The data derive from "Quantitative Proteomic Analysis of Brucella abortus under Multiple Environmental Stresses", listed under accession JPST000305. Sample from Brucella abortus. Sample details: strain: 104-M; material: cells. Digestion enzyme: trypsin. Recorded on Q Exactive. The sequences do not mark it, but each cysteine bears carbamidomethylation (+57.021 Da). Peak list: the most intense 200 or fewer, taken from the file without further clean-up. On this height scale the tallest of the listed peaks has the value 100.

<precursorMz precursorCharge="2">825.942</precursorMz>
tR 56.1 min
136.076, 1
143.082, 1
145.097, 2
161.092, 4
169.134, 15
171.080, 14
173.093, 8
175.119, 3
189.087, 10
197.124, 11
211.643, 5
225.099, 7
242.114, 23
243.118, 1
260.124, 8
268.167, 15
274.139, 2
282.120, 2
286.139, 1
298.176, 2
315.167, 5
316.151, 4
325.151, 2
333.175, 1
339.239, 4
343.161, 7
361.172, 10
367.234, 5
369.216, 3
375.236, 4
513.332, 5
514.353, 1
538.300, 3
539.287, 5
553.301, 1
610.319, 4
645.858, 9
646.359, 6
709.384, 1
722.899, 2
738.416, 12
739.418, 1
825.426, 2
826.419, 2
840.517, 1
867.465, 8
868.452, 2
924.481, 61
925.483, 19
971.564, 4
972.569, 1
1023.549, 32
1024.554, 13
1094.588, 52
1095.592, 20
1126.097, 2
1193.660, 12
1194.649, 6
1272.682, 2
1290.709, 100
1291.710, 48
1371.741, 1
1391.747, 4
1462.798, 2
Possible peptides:
* STATPVAVGESIYSIR (confidence 0.99)
Modified residues: none
Molecular formula: C72H119N19O25
Calculated mass: 1649.8625 Da
Explained intensity: 84%
Cleavages seen: 12 of 15
Residues whose order the peaks leave open: S1-T2, S11-I12, S14-I15
Peak identities: 136.076 immonium Y | 145.097 TA-CO internal | 161.092 a2 | 173.093 TA internal | 175.119 y1 | 189.087 b2 | 242.114 b3-H2O | 243.118 b3-H2O isotope | 260.124 b3 | 268.167 PVA internal | 274.139 TAT internal | 286.139 VGE internal | 298.176 TPV internal | 343.161 b4-H2O | 361.172 b4 | 367.234 PVAV internal | 369.216 ATPV internal | 375.236 y3 | 538.300 y4 | 539.287 b6-H2O | 553.301 PVAVGE internal | 610.319 b7-H2O | 645.858 y12^2+ | 646.359 y12^2+ isotope | 709.384 b8-H2O | 722.899 y14-H2O^2+ | 738.416 y6 | 739.418 y6 isotope | 867.465 y7 | 924.481 y8 | 925.483 y8 isotope | 1023.549 y9 | 1024.554 y9 isotope | 1094.588 y10 | 1095.592 y10 isotope | 1193.660 y11 | 1290.709 y12 | 1291.710 y12 isotope | 1391.747 y13 | 1462.798 y14